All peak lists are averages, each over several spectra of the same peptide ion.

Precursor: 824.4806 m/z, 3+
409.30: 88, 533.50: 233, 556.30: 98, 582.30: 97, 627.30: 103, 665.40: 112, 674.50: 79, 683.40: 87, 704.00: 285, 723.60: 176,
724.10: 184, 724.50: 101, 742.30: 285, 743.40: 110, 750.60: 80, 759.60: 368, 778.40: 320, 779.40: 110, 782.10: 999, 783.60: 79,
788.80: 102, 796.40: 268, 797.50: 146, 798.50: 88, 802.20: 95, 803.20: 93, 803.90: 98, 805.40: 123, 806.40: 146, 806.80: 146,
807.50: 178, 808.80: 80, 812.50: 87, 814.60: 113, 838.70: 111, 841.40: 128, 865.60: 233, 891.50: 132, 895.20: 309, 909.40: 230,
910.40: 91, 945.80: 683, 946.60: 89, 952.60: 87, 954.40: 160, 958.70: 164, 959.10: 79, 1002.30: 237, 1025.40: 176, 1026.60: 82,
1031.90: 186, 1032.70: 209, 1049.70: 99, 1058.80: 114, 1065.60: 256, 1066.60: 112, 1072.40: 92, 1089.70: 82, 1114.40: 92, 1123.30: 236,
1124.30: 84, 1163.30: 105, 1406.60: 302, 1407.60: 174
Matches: {"ILELLTLIRPNAVALVDAFDFK": 0.99}
Modified residues: none
Monoisotopic mass: 2470.4199 Da
Share of listed intensity explained: 73%
Backbone bonds with an ion: 17 of 21
Protein match: Peroxisomal acyl-coenzyme A oxidase 1 (Acox1, P07872)
Organism: Rattus norvegicus
Residues the ladder does not order: P10-A12, F19-D20
Identified fragments:
533.50 → b9 2+
556.30 → y4
582.30 → b5
627.30 → y5
665.40 → b12-H2O 2+ or b6-H2O
674.50 → b12 2+
683.40 → b6
704.00 → y13 2+
724.10 → b13 2+
742.30 → y6
743.40 → y6 M+1
759.60 → b14 2+
778.40 → b7-H2O
779.40 → b7-H2O M+1
782.10 → y14 2+
796.40 → b7
797.50 → b7 M+1
838.70 → y15 2+
841.40 → y7
865.60 → b16 2+
891.50 → b8-H2O
895.20 → y16 2+
909.40 → b8
910.40 → b8 M+1
945.80 → y17 2+
954.40 → y8
958.70 → b18 2+
1002.30 → y18 2+
1025.40 → y9
1026.60 → y9 M+1
1058.80 → y19 2+
1065.60 → b9
1066.60 → b9 M+1
1089.70 → b20 2+
1123.30 → y20 2+
1163.30 → b21 2+
1406.60 → y13
1407.60 → y13 M+1

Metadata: Sample source (organism): Rattus norvegicus. Frag. method: CID. Fragments were measured at unit resolution, so match them within 0.5 m/z.